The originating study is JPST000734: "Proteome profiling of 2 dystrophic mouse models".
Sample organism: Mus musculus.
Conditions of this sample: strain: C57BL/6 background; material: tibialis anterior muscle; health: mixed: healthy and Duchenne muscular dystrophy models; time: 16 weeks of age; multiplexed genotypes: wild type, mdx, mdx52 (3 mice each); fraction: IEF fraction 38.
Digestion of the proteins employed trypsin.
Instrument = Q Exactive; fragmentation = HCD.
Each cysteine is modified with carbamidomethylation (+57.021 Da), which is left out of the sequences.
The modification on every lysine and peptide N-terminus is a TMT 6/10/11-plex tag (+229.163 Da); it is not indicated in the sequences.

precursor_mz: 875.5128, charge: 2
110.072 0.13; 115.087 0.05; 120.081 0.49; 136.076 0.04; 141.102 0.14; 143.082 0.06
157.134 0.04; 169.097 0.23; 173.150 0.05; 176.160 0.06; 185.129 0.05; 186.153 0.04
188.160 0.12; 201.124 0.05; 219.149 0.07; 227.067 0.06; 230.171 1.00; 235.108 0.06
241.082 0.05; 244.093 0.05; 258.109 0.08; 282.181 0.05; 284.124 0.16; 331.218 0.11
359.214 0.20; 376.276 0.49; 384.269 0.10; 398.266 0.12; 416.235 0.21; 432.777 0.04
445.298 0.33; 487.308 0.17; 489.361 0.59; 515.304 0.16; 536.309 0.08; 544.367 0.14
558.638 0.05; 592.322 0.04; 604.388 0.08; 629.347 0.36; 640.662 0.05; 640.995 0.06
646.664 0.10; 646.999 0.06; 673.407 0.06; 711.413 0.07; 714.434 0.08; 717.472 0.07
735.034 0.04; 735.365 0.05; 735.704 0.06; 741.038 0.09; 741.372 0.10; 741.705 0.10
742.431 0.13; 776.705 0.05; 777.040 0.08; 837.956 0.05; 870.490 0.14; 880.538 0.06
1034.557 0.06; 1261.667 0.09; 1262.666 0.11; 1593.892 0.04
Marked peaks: 376.276 [y1 +K]; 489.361 [y2 +L]; 604.388 [y3 +D]; 717.472 [y4 +L]; 880.538 [y5 +Y]; 359.214 [b1 +E]; 416.235 [b2 +G]; 515.304 [b3 +V]; 629.347 [b4 +N]; 742.431 [b5 +I]; 870.490 [b6 +Q]; 1261.667 [b9 +YLD]; 331.218 [a1]; 487.308 [a3]; 714.434 [a5]; 136.076 [imm. Y]; 230.171 [intact tag]; 1262.666 [b9 isotope]
Possible sequences:
#1 EGVNIQYLDLK | 99%
Elemental formula: C74[13C]8H134N16[15N]2O23; Precursor mass error: +1.8 ppm; Intensity explained: 50%; Bond coverage: 10 of 10; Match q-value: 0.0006; Protein's organism: Mus musculus; Residues whose order the peaks leave open: none